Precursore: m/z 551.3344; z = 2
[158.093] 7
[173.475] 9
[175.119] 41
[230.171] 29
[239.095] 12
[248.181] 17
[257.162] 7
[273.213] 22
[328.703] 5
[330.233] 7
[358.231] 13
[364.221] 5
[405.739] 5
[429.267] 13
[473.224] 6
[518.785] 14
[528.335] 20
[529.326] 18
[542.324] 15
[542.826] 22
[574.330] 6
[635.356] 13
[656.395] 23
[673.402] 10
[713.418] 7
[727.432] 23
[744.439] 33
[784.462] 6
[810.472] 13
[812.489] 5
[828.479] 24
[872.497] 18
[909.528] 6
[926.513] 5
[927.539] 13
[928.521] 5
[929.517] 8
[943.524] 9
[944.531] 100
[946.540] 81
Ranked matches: {"[+229.1629]-QAVQATVR": "99%"}
Modified residues: a TMT 6/10/11-plex tag on the N-terminus
Calculated monoisotopic mass: 1100.6505 Da
Backbone bonds with an ion: 7 of 7
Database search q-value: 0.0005
Measured neutral mass: 1100.654 Da
Ion assignments: y1-17 at 158.093 | y1 at 175.119 | whole tag at 230.171 | y2-17 at 257.162 | a1 at 330.233 | b1 at 358.231 | b2 at 429.267 | b3 at 528.335 | parent-18^2+ at 542.324 | parent-17^2+ at 542.826 | y5 at 574.330 | b4 at 656.395 | y6 at 673.402 | b5 at 727.432 | y7 at 744.439 | b6-18 at 810.472 | b6 at 828.479 | b7 at 927.539

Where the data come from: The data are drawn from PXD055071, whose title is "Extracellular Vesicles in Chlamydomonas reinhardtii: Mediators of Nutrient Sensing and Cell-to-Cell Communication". The sample analysed here came from Chlamydomonas reinhardtii. The sample: material: extracellular vesicles from culture medium. Digestion of the proteins employed trypsin. Instrument used: Orbitrap Fusion. Fragmentation used: HCD.